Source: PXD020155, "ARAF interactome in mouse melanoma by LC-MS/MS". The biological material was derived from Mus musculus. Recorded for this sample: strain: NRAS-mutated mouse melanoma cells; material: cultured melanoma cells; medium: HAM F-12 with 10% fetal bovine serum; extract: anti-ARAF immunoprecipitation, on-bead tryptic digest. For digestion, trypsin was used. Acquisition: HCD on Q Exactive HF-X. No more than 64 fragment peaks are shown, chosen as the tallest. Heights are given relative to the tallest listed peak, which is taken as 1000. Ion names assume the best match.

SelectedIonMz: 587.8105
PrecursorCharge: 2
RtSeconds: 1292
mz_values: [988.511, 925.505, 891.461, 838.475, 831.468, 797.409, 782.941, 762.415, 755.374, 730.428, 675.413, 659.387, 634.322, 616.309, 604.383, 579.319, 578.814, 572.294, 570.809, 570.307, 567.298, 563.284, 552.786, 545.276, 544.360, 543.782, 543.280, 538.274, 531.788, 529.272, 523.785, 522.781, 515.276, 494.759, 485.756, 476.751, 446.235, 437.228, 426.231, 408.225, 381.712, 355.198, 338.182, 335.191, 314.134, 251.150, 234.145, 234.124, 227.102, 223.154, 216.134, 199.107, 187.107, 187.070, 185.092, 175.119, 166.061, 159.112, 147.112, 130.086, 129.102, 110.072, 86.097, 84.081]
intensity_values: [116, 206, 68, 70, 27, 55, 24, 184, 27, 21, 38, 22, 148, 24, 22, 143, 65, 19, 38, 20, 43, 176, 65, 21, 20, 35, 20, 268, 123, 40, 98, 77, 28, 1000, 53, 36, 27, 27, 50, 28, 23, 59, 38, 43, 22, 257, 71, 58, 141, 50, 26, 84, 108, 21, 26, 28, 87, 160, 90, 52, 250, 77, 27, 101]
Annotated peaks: 147.11 (y1 +K) | 234.15 (y2 +S) | 335.19 (y3 +T) | 563.28 (y5 +PM) | 634.32 (y6 +A) | 762.42 (y7 +K) | 381.71 (y7++) | 891.46 (y8 +E) | 446.24 (y8++) | 988.51 (y9 +P) | 494.76 (y9++) | 538.27 (y10++ +S) | 187.11 (b2 +VS) | 355.20 (b7++) | 129.10 (y1-H2O) | 130.09 (y1-NH3) | 216.13 (y2-H2O) | 545.28 (y5-H2O) | 616.31 (y6-H2O) | 437.23 (y8-H2O++) | 485.76 (y9-H2O++) | 529.27 (y10-H2O++) | 159.11 (a2) | 185.09 (SP internal) | 199.11 (PE-CO internal) | 227.10 (PE internal) | 314.13 (SPE internal) | 426.23 (PEKA internal) | 84.08 (immonium K-NH3)
Top hit: VSPEKAPMTSK [secure, 99%]
Formula: C50H87N13O17S | Calculated monoisotopic mass: 1173.6064 Da | Share of listed intensity explained: 63% | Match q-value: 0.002 | Source protein: Treacle protein (Tcof1, O08784) | Location: 1215-1225 | Organism: Mus musculus